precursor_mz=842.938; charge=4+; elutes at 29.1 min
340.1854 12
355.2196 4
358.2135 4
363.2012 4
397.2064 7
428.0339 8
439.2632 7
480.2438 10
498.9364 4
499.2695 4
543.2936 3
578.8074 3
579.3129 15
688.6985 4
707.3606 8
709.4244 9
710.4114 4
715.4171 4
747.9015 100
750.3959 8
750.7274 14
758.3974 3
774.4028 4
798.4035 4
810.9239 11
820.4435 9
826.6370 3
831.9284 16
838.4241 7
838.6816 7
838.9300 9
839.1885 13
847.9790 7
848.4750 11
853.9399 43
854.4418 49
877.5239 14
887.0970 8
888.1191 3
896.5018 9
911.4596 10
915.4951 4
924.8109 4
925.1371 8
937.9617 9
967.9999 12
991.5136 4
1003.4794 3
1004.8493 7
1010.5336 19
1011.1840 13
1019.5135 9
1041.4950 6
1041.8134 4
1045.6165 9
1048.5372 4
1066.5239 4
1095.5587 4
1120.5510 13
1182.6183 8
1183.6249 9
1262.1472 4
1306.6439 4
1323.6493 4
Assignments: y14++ = 747.90, y16++ 13C = 854.44, y16++ = 853.94, y28+++ = 1010.53, b15++ = 831.93, b6-H2O+ = 579.31, y20+++ 13C = 750.73, b11+ = 1120.55, precursor-NH3++++ 13C2 = 839.19, b3+ = 340.19, y18++ = 968.00, y17++ = 911.46, b5-H2O+ = 480.24, precursor-NH3++++ 13C = 838.93, b17++ = 937.96, y25+++ 13C = 925.14, y21++ = 1182.62, y20+++ = 750.40, y24+++ = 887.10, b4+ = 397.21, precursor-NH3++++ = 838.68, precursor-H2O++++ = 838.42, y6+ = 715.42, y14+++ 13C = 499.27, b7+ = 710.41, b12+ = 1306.64, y6++ = 358.21, y27+++ = 991.51, y14+++ = 498.94, y25+++ = 924.81, b14++ = 774.40, y11++ = 578.81, internal DWKI = 543.29
Suggested sequence: (fo)-TPLGTVLHTGDWKIDPDPQLGAPTDEAAIRR (0.35) / anything else (0.65)

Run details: The biological source of the sample is Caulobacter vibrioides NA1000. Recorded for this sample: strain: NA1000; material: cells; genotype: wild type; time: exponential phase; medium: PYE; extract: SCX fraction, IMAC phosphopeptide enrichment. Peptides were generated by digestion with trypsin. These are HCD spectra acquired on Q Exactive.